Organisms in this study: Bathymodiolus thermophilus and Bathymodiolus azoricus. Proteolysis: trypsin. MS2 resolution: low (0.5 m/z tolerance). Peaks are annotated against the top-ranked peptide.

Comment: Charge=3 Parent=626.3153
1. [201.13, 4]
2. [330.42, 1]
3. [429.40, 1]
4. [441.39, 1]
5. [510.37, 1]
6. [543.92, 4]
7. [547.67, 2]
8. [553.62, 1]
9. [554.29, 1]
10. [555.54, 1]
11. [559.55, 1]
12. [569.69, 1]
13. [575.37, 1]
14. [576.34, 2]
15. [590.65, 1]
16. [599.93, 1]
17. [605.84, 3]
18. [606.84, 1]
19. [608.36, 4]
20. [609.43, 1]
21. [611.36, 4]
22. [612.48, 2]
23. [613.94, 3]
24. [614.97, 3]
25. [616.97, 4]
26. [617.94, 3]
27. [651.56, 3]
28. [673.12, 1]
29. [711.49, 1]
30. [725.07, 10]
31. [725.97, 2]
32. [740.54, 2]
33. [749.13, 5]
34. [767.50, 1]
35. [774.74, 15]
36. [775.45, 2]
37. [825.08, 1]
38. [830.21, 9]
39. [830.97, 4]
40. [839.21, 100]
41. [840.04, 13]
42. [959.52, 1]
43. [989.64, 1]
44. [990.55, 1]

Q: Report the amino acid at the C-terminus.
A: Lysine, written K.

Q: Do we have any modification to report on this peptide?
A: No modification to report.

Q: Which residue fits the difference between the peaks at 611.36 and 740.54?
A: The spacing comes out at 129.18. That corresponds to glutamate (E), residue mass 129.04.

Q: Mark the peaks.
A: 611.36 (y5) | 740.54 (y6 +E) | 651.56 (y11^2+) | 774.74 (y13^2+ +VF) | 839.21 (y14^2+ +E) | 201.13 (b2 +TV) | 830.21 (y14-H2O^2+) | 725.07 (y12^2+ or b13-H2O^2+)

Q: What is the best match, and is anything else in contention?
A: {"TVEVFKDGNFETVYTK": "99%"}

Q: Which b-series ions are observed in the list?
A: b2.